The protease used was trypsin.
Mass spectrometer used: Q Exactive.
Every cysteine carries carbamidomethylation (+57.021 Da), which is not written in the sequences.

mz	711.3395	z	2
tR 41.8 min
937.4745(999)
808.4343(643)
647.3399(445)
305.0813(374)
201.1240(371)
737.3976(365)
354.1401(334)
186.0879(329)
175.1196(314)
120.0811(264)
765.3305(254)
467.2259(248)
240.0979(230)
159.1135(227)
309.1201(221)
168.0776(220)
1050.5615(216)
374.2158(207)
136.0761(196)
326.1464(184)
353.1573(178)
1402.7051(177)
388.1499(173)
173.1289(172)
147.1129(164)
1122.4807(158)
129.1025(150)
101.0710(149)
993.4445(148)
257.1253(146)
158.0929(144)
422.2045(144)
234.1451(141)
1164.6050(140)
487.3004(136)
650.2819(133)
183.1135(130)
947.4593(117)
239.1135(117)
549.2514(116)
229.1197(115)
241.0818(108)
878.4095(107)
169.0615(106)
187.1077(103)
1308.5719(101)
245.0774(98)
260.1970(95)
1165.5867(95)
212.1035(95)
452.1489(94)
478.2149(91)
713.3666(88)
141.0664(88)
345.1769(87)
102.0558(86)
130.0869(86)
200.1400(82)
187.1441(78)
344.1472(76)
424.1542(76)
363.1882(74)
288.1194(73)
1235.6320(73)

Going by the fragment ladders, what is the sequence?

Precursor m/z 711.3395 at 2+ works out to 1420.664 Da neutral mass.

From the C-terminus, the y series, with water plus one proton (19.018) as its origin:
y1 147.1129: +128.0951 = K
y2 234.1451: +87.0322 = S
y3 363.1882: +129.0431 = E
y4 478.2149: +115.0267 = D
y5 549.2514: +71.0365 = A
y7 765.3305: +216.0791 = possibly D + T, or E + S
y8 878.4095: +113.0790 = L/I
y9 993.4445: +115.0350 = D
y10 1122.4807: +129.0362 = E
y(n) 1308.5719: +186.0912 = possibly W, or S + V
Spacing between the final y ion and MH+: 113.10 = L/I

So far the sequence reads L[186.0912]EDL[216.0791]ADESK, with masses in place of the unread parts. L = Leu or Ile.

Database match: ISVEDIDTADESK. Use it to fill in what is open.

The gap of 186.0912 is SV, calculated 186.100.
The gap of 216.0791 is DT, calculated 216.075.
Total: 1420.657 Da calculated, 1420.664 Da from the precursor.

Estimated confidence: 99%
Fragment annotation: 147.1129 is y1 | 234.1451 is y2 | 363.1882 is y3 | 478.2149 is y4 | 549.2514 is y5 | 765.3305 is y7 | 878.4095 is y8 | 993.4445 is y9 | 1122.4807 is y10 | 1308.5719 is y12 | 201.1240 is b2 | 129.1025 is y1-H2O | 130.0869 is y1-NH3 | 345.1769 is y3-H2O | 183.1135 is b2-H2O | 173.1289 is a2 | 102.0558 is immonium E
Another precursor seems to contribute: QGANIEASYLGAAR, charge 2, m/z 710.87; its peaks: 175.1196 is y1 | 186.0879 is b2 | 257.1253 is b3 | 374.2158 is y4 | 487.3004 is y5 | 737.3976 is y7 | 808.4343 is y8 | 937.4745 is y9 | 1050.5615 is y10 | 1164.6050 is y11 | 1235.6320 is y12